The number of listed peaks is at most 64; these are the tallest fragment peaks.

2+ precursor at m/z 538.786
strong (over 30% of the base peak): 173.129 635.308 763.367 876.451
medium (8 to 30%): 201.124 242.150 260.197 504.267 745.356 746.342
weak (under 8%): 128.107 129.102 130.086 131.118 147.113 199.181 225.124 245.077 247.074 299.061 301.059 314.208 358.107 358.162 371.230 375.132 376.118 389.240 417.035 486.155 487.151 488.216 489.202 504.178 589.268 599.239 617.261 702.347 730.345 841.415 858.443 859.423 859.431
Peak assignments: 147.11 y1 +K, 260.20 y2 +L, 389.24 y3 +E, 504.27 y4 +D, 635.31 y5 +M, 763.37 y6 +Q, 876.45 y7 +L, 201.12 b2 +SI, 314.21 b3 +L, 129.10 y1-H2O, 130.09 y1-NH3, 371.23 y3-H2O, 745.36 y6-H2O, 746.34 y6-NH3, 858.44 y7-H2O, 859.42 y7-NH3, 173.13 a2, 242.15 int(LQ), 245.08 int(DE), 247.07 int(MD), 358.11 int(MDE-H2O), 358.16 int(DEL), 375.13 int(QMD), 376.12 int(MDE), 488.22 int(LQMD), 489.20 int(MDEL), 504.18 int(QMDE)
Assignment: SILQMDELK, 0.99
Calculated monoisotopic mass: 1075.5583 Da
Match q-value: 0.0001
Measured neutral mass: 1075.557 Da

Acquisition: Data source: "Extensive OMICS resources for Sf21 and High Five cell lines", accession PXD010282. Species in the dataset: Spodoptera frugiperda and Trichoplusia ni. Conditions of this sample: strain: High Five; material: cells; extract: tryptic peptides, high pH reversed-phase prefractionated; method: MaxQuant Andromeda peak list, HCD FTMS. The protease here was trypsin. The peak lists were processed by MaxQuant, which moves fragments of known charge to their 1+ m/z.